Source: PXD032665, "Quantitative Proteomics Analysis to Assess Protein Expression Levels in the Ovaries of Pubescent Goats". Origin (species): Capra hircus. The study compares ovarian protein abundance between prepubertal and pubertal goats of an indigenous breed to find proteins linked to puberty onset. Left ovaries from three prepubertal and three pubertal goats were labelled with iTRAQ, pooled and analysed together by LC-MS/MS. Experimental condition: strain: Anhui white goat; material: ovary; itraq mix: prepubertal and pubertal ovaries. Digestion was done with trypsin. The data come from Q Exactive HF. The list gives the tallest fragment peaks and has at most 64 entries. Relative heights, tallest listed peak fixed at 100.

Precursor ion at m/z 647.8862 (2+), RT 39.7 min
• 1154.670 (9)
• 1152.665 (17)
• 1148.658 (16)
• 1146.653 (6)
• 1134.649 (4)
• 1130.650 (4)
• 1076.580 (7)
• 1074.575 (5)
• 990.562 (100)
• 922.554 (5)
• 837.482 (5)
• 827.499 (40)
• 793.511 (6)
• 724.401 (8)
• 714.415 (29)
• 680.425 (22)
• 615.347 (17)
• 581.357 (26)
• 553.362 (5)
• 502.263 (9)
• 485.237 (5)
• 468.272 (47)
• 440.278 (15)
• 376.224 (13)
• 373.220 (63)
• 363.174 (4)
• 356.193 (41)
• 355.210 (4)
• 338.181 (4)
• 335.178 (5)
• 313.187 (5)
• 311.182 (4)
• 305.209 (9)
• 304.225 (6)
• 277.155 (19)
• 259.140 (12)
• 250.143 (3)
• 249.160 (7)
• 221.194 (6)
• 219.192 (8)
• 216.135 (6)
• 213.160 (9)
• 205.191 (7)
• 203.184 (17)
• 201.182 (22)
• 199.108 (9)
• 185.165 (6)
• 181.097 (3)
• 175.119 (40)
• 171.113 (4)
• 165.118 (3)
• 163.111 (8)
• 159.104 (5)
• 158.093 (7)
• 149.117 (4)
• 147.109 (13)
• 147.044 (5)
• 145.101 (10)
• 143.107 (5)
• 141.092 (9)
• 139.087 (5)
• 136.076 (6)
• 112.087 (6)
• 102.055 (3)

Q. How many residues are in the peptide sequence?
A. Residue count: 8.

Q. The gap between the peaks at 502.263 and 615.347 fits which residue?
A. The interval measures 113.084 and matches leucine or isoleucine (L/I), residue mass 113.084.

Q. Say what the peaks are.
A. 102.055 imm(E), 112.087 imm(R-NH3), 136.076 imm(Y), 158.093 y1-NH3, 171.113 internal-PT-CO, 175.119 y1, 181.097 internal-PT-H2O, 185.165 internal-IV-CO, 199.108 internal-PT, 213.160 internal-IV, 259.140 y2-NH3, 355.210 y3-H2O, 356.193 y3-NH3, 373.220 y3, 440.278 a1, 468.272 b1, 485.237 y4-NH3, 502.263 y4, 553.362 a2, 581.357 b2, 615.347 y5, 680.425 b3, 714.415 y6, 793.511 b4, 827.499 y7, 922.554 b5

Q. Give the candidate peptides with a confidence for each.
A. (itraq8)-YIVIEPTR (confidence 0.99)